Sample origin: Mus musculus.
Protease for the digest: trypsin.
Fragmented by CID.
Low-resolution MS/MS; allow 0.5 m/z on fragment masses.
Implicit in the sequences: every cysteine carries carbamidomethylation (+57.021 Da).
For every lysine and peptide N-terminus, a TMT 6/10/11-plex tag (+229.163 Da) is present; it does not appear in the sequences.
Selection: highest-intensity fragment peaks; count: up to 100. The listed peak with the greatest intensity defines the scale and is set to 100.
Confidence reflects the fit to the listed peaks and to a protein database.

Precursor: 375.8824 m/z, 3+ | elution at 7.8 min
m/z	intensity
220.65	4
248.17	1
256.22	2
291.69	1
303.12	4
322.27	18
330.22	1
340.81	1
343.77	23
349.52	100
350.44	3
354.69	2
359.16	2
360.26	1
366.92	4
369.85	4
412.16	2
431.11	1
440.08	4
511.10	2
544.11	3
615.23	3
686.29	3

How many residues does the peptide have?
Peptide length = 10 residues.

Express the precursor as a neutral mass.
The calculation (m/z − 1.00728) × 3 returns 1124.625 Da.

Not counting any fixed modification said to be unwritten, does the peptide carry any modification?
No, there is none to report.

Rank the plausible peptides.
GGSLAAHGAR 99%

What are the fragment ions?
220.65 → y4 2+
303.12 → y3
343.77 → b6 2+
369.85 → prec-H2O 3+
412.16 → b7 2+
431.11 → b3
440.08 → y4
511.10 → y5
544.11 → b4
615.23 → b5
686.29 → b6

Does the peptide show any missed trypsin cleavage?
Zero missed sites.

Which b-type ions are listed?
b3, b4, b5, b6 and b7.